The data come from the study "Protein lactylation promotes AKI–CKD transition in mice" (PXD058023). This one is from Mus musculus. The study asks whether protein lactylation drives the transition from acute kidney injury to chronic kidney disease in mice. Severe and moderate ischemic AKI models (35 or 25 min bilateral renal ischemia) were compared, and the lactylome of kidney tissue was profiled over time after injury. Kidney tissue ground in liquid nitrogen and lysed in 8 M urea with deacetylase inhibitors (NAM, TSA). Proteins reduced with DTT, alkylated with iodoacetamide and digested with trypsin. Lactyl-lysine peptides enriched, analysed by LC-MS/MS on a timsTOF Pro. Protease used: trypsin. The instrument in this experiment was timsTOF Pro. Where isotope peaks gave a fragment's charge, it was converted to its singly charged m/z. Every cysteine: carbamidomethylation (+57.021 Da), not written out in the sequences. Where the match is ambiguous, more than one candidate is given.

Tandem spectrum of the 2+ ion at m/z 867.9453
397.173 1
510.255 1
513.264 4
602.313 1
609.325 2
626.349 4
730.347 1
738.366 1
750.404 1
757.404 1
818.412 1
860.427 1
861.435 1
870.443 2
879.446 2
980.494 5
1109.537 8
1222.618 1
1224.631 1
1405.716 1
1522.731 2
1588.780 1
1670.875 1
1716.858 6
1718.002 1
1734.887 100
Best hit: VLDNAIETEK[+86.0368]M[+15.9949]IEK
ID confidence: probable, 85%
Modifications: hydroxyisobutyrylation on K10 and oxidation on M11
Molecular formula: C74H127N17O28S
Calculated mass: 1733.8757 Da
Precursor mass error: +0.2 ppm
Share of listed intensity explained: 88%
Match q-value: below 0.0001
Source protein: Spectrin beta chain, non-erythrocytic 1 (Sptbn1, Q62261)
Residues: 293-306
Fragment annotation: 750.40 is y5 | 879.45 is y6 | 980.49 is y7 | 1109.54 is y8 | 1222.62 is y9 | 1522.73 is y12 | 818.41 is y13++ | 513.26 is b5 | 626.35 is b6 | 1588.78 is b13 | 861.44 is y6-H2O | 609.33 is b6-NH3 | 738.37 is b7-NH3 | 1734.89 is prec